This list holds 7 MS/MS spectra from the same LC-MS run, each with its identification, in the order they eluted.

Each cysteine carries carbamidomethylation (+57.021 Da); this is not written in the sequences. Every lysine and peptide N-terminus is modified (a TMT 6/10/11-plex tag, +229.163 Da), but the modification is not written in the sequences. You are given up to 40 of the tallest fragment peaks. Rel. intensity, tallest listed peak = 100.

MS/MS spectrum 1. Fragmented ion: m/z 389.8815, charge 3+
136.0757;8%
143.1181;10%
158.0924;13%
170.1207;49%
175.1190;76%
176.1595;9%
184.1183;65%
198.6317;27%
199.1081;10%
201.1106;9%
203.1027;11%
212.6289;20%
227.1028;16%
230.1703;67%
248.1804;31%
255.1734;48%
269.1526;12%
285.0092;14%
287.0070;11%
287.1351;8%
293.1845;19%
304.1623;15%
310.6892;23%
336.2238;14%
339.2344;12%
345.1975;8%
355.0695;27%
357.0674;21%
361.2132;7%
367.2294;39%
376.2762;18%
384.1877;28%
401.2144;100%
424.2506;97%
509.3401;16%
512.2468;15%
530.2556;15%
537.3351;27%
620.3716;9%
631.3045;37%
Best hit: HGLTEPER (99%)
Monoisotopic mass: 1166.6247 Da | Precursor mass error: -1.7 ppm | Explained intensity: 68% | Neutral mass: 1166.623 Da | Order taken from the database: none
Assigned peaks: 158.0924 [y1-NH3], 175.1190 [y1], 184.1183 [b1++], 199.1081 [internal-EP-CO], 201.1106 [y3++], 212.6289 [b2++], 227.1028 [internal-EP], 230.1703 [intact tag], 287.1351 [y2-NH3], 304.1623 [y2], 310.6892 [b4-H2O++], 339.2344 [a1], 367.2294 [b1], 384.1877 [y3-NH3], 401.2144 [y3], 424.2506 [b2], 509.3401 [a3], 512.2468 [y4-H2O], 530.2556 [y4], 537.3351 [b3], 620.3716 [b4-H2O], 631.3045 [y5]

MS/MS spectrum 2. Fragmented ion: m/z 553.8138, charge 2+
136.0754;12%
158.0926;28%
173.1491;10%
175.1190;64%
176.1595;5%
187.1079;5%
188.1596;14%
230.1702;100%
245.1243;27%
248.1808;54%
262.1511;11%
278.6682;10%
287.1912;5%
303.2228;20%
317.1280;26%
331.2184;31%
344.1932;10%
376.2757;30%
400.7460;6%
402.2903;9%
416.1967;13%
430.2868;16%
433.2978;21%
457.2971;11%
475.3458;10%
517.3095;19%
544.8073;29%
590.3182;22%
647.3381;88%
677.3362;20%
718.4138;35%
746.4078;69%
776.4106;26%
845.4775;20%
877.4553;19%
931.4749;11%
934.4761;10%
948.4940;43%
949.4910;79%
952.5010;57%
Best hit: TVCGVVSR (99%)
Monoisotopic mass: 1105.6117 Da | Precursor mass error: +1.2 ppm | Explained intensity: 63% | Neutral mass: 1105.613 Da | Order taken from the database: none
Assigned peaks: 158.0926 [y1-NH3], 175.1190 [y1], 187.1079 [internal-VS], 230.1702 [intact tag], 245.1243 [y2-NH3], 262.1511 [y2], 303.2228 [a1], 317.1280 [internal-VCG], 331.2184 [b1], 344.1932 [y3-NH3], 402.2903 [a2], 416.1967 [internal-VCGV], 430.2868 [b2], 517.3095 [y5], 544.8073 [precursor-H2O++], 590.3182 [b3], 647.3381 [b4], 677.3362 [y6], 718.4138 [a5], 746.4078 [b5], 776.4106 [y7], 845.4775 [b6]

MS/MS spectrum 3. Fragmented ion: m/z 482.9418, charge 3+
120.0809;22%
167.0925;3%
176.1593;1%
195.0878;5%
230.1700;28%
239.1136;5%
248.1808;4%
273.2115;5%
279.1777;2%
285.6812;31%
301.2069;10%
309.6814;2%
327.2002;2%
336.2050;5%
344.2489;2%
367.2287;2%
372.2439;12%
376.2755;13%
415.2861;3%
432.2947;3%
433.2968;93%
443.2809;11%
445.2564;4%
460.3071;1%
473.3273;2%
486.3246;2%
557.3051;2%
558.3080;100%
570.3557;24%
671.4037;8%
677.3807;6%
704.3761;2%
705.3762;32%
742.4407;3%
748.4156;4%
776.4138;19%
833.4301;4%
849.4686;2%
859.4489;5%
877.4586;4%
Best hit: AAADFATHGK (99%)
Monoisotopic mass: 1445.8033 Da | Precursor mass error: +0.2 ppm | Explained intensity: 94% | Neutral mass: 1445.804 Da | Order taken from the database: none
Assigned peaks: 120.0809 [Imm-F], 167.0925 [internal-HG-CO], 195.0878 [internal-HG], 230.1700 [intact tag], 239.1136 [internal-TH], 273.2115 [a1], 285.6812 [y3++], 301.2069 [b1], 327.2002 [y4-H2O++], 336.2050 [y4++], 344.2489 [a2], 372.2439 [b2], 376.2755 [y1], 415.2861 [a3], 433.2968 [y2], 443.2809 [b3], 445.2564 [y6++], 558.3080 [b4], 570.3557 [y3], 671.4037 [y4], 677.3807 [a5], 705.3762 [b5], 742.4407 [y5], 748.4156 [a6], 776.4138 [b6], 849.4686 [a7], 859.4489 [b7-H2O], 877.4586 [b7]

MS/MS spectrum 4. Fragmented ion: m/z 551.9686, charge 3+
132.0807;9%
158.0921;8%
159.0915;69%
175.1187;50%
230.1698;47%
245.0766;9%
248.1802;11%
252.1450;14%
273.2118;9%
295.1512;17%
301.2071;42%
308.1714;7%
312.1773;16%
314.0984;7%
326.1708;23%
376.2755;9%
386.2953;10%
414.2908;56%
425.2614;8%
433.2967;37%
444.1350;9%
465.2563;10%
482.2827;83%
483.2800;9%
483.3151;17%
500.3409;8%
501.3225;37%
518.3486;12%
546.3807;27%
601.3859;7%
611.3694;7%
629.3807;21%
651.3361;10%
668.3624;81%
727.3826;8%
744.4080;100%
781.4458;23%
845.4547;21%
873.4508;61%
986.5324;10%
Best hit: ALSQDELWGLHR (99%)
Monoisotopic mass: 1652.8837 Da | Precursor mass error: +0.1 ppm | Explained intensity: 85% | Neutral mass: 1652.884 Da | Order taken from the database: none
Assigned peaks: 158.0921 [y1-NH3], 159.0915 [Imm-W], 175.1187 [y1], 230.1698 [intact tag], 245.0766 [internal-DE], 273.2118 [a1], 295.1512 [y2-NH3], 301.2071 [b1], 308.1714 [internal-GLH], 312.1773 [y2], 326.1708 [y5-NH3++], 386.2953 [a2], 414.2908 [b2], 425.2614 [y3], 465.2563 [y4-NH3], 482.2827 [y4], 483.3151 [b3-H2O], 501.3225 [b3], 601.3859 [a4], 611.3694 [b4-H2O], 629.3807 [b4], 651.3361 [y5-NH3], 668.3624 [y5], 727.3826 [b5-NH3], 744.4080 [b5], 781.4458 [y6], 845.4547 [a6], 873.4508 [b6], 986.5324 [b7]

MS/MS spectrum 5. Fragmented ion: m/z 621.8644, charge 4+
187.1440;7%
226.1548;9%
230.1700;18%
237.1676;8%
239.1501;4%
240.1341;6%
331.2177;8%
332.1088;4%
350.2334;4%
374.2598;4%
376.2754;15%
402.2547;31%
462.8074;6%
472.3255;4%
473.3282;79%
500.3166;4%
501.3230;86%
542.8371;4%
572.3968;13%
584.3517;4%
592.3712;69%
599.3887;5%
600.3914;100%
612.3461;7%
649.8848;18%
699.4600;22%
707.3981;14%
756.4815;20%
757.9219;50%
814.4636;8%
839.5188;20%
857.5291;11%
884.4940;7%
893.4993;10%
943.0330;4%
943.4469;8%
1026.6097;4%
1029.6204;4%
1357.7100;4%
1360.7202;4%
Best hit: TAVVVGTITDDVRVQEVPK (99%)
Monoisotopic mass: 2483.4365 Da | Precursor mass error: -3.2 ppm | Explained intensity: 88% | Neutral mass: 2483.428 Da | Order taken from the database: R13-E16
Assigned peaks: 230.1700 [intact tag], 237.1676 [y2++], 331.2177 [b1], 332.1088 [internal-TDD], 374.2598 [a2], 376.2754 [y1], 402.2547 [b2], 473.3282 [y2], 501.3230 [b3], 542.8371 [y7++], 572.3968 [y3], 592.3712 [y8++], 600.3914 [b4], 649.8848 [y9++], 699.4600 [b5], 707.3981 [y10++], 756.4815 [b6], 757.9219 [y11++], 814.4636 [y12++], 839.5188 [b7-H2O], 857.5291 [b7], 884.4940 [y14-H2O++], 893.4993 [y14++], 943.0330 [y15++]

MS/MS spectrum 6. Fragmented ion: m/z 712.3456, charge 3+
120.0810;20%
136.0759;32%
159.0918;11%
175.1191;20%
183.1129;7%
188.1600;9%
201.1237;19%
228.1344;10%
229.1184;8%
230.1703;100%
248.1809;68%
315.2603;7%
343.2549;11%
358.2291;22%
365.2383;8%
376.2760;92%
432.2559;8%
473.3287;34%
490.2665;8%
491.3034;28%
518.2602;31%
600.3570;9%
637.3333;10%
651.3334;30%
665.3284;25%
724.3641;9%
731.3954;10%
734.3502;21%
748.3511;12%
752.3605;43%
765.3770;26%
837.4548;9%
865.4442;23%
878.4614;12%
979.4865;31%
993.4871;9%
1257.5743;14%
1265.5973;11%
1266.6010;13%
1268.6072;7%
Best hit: QCFSLNYDLNCDK (99%)
Monoisotopic mass: 2134.0229 Da | Precursor mass error: -3.7 ppm | Explained intensity: 74% | Neutral mass: 2134.015 Da | Order taken from the database: none
Assigned peaks: 120.0810 [Imm-F], 136.0759 [Imm-Y], 183.1129 [internal-SL-H2O], 201.1237 [internal-SL], 228.1344 [internal-LN], 229.1184 [internal-DL], 230.1703 [intact tag], 358.2291 [b1], 376.2760 [y1], 490.2665 [a2], 491.3034 [y2], 518.2602 [b2], 637.3333 [a3], 651.3334 [y3], 665.3284 [b3], 724.3641 [a4], 734.3502 [b4-H2O], 748.3511 [y4-NH3], 752.3605 [b4], 765.3770 [y4], 837.4548 [a5], 865.4442 [b5], 878.4614 [y5], 979.4865 [b6], 993.4871 [y6], 1257.5743 [b8]

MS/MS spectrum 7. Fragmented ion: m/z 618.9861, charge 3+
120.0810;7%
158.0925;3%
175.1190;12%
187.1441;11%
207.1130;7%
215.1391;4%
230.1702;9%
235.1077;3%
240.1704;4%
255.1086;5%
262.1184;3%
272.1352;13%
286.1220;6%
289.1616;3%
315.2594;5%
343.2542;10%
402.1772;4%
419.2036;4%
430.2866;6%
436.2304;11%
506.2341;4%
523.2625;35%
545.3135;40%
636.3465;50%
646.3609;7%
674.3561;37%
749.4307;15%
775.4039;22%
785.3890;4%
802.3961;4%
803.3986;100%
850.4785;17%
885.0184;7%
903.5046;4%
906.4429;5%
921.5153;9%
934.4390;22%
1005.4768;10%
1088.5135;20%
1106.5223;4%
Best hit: LSDEEMATILSFNR (99%)
Monoisotopic mass: 1853.9396 Da | Precursor mass error: -1.7 ppm | Explained intensity: 95% | Neutral mass: 1853.936 Da | Order taken from the database: none
Assigned peaks: 120.0810 [Imm-F], 158.0925 [y1-NH3], 175.1190 [y1], 187.1441 [internal-TI-CO], 207.1130 [internal-SF-CO], 215.1391 [internal-TI], 230.1702 [intact tag], 235.1077 [internal-SF], 262.1184 [internal-FN], 272.1352 [y2-NH3], 289.1616 [y2], 315.2594 [a1], 343.2542 [b1], 419.2036 [y3-NH3], 430.2866 [b2], 436.2304 [y3], 506.2341 [y4-NH3], 523.2625 [y4], 545.3135 [b3], 636.3465 [y5], 646.3609 [a4], 674.3561 [b4], 749.4307 [y6], 775.4039 [a5], 785.3890 [b5-H2O], 803.3986 [b5], 850.4785 [y7], 903.5046 [y8-H2O], 906.4429 [a6], 921.5153 [y8], 934.4390 [b6], 1005.4768 [b7], 1088.5135 [b8-H2O], 1106.5223 [b8]

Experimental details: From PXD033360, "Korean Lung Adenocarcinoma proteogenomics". The sample under study is from Homo sapiens. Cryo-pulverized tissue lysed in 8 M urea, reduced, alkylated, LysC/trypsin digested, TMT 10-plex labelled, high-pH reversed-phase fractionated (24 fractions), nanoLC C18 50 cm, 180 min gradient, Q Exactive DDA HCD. The sample: material: lung tissue; clinical group: never-smoker lung adenocarcinoma without EGFR or ALK alteration; extract: tryptic peptides, high-pH reversed-phase fraction, global proteome; fraction: 19. Cleaved with trypsin. Run on Q Exactive, fragmented with HCD.